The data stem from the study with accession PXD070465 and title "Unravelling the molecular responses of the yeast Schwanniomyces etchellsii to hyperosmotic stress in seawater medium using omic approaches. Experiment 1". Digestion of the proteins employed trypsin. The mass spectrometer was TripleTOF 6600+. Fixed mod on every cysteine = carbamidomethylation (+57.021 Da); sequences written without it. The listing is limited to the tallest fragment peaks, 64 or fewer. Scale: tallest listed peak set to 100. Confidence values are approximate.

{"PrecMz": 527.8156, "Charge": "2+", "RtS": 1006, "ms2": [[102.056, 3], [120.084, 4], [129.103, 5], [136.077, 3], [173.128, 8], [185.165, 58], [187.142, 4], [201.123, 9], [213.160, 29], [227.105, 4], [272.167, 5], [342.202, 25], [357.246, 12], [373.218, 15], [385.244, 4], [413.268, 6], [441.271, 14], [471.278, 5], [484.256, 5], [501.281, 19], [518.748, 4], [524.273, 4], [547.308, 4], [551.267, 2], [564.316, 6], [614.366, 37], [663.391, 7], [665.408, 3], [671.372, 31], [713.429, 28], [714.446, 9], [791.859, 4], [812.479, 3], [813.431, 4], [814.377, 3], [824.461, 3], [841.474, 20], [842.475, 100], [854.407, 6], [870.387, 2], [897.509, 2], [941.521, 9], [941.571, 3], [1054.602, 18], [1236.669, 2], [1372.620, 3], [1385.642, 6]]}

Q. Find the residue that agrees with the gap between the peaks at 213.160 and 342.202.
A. The match is glutamate (E): gap 129.042, residue mass 129.043.

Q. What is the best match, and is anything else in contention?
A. LVEVLQTPR, probability 99%

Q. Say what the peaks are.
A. y2 (272.167), y3 (373.218), y4 (501.281), y5 (614.366), y6 (713.429), y7 (842.475), y8++ (471.278), b2 (213.160), b3 (342.202), b4 (441.271), y4-NH3 (484.256), y7-H2O (824.461), a2 (185.165), imm(E) (102.056)

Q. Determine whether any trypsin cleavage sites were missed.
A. No missed cleavages.

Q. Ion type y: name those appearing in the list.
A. y2, y3, y4, y5, y6, y7 and y8.